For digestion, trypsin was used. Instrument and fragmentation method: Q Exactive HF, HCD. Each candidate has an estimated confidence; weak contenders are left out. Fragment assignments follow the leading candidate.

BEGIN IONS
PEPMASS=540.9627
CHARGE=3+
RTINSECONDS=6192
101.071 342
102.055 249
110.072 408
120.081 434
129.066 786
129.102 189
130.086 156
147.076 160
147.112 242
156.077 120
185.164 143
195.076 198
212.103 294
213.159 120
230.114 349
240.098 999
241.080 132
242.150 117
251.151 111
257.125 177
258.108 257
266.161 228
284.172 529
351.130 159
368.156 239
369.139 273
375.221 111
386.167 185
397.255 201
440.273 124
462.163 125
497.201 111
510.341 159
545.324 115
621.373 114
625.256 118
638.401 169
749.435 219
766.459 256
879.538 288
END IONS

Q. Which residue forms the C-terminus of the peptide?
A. Lysine, i.e. K.

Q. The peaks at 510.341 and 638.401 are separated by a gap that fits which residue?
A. The peaks are 128.060 apart, matching glutamine (Q) with residue mass 128.059.

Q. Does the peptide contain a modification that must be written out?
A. None to report.

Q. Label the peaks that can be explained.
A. 240.10 is b2-H2O, 284.17 is y2, 110.07 is Imm-H, 230.11 is a2, 101.07 is Imm-Q, 879.54 is y7, 369.14 is b3-H2O, 258.11 is b2, 766.46 is y6, 102.06 is a1, 147.11 is y1, 368.16 is internal QEQ-H2O, 266.16 is y2-H2O, 749.44 is y6-NH3, 397.26 is y3, 129.10 is y1-H2O, 386.17 is internal QEQ, 257.13 is internal QQ, 638.40 is y5, 510.34 is y4, 130.09 is y1-NH3, 185.16 is internal VL-CO, 241.08 is b2-NH3, 440.27 is y7^2, 213.16 is internal VL, 625.26 is b5-H2O, 242.15 is internal LQ, 545.32 is y9-NH3^2, 621.37 is y5-NH3, 375.22 is y6-NH3^2, 251.15 is internal LH, 497.20 is b4-H2O

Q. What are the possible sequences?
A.
* EQEQQVLQQLLHK, 99%

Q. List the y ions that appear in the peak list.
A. y1, y2, y3, y4, y5, y6 and y7.